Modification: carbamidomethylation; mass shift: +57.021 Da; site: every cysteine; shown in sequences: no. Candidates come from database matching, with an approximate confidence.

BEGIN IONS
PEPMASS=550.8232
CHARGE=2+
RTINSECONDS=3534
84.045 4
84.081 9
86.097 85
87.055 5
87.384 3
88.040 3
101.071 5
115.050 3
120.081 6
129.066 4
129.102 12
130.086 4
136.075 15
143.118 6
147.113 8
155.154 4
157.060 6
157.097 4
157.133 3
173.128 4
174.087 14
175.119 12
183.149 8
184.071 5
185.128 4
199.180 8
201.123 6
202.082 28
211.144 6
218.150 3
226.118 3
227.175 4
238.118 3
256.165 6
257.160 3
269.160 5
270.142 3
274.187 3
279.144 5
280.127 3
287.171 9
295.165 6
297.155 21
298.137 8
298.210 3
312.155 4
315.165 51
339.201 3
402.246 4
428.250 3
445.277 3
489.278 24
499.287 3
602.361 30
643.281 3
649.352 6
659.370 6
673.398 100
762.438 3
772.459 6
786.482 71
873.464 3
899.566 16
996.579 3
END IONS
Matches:
1. NSLIALSQVR [0.99]
PTMs: none
Monoisotopic mass: 1099.6350 Da
Share of listed intensity explained: 75%
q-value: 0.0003
Organism: Segatella baroniae
Precursor neutral mass: 1099.632 Da
Assigned peaks: imm(Q-NH3) (84.05) | imm(L/I) (86.10) | a1 (87.06) | imm(Q) (101.07) | int IA-CO (157.13) | int SL-CO (173.13) | a2 (174.09) | y1 (175.12) | b2-H2O (184.07) | int IA (185.13) | int LI-CO (199.18) | int SL (201.12) | b2 (202.08) | int LI (227.18) | y2-NH3 (257.16) | y2 (274.19) | a3 (287.17) | b3-H2O (297.16) | b3-NH3 (298.14) | int LIA (298.21) | b3 (315.17) | y3 (402.25) | b4 (428.25) | y4 (489.28) | b5 (499.29) | y5 (602.36) | y6 (673.40) | y7 (786.48) | y8 (899.57)

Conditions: The biological material was derived from Segatella baroniae B14. Proteolysis: trypsin. Mass spectrometer Q Exactive HF, fragmentation HCD.